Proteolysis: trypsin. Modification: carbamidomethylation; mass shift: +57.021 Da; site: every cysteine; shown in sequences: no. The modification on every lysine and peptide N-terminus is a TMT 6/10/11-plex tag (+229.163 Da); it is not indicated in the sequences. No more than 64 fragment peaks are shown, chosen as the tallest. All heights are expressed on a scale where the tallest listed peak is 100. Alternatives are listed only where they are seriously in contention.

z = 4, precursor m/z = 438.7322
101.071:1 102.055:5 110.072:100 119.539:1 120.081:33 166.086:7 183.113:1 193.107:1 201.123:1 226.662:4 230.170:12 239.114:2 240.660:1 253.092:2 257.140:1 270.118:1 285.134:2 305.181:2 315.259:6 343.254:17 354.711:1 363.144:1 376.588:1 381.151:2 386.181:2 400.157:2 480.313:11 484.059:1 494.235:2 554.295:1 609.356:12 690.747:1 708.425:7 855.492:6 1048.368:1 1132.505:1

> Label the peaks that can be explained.
166.09 y1
343.25 b1
480.31 b2
240.66 b2²⁺
609.36 b3
305.18 b3²⁺
708.43 b4
855.49 b5
554.30 b7²⁺
386.18 y3-H2O
315.26 a1
239.11 internal-HT
253.09 internal-HD
257.14 internal-FH-CO
285.13 internal-FH
381.15 internal-HDQ
494.24 internal-HDQL
101.07 imm Q
102.06 imm E
110.07 imm H
120.08 imm F
230.17 tag ion

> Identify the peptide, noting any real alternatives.
LHEVFHDQLHTF (99%)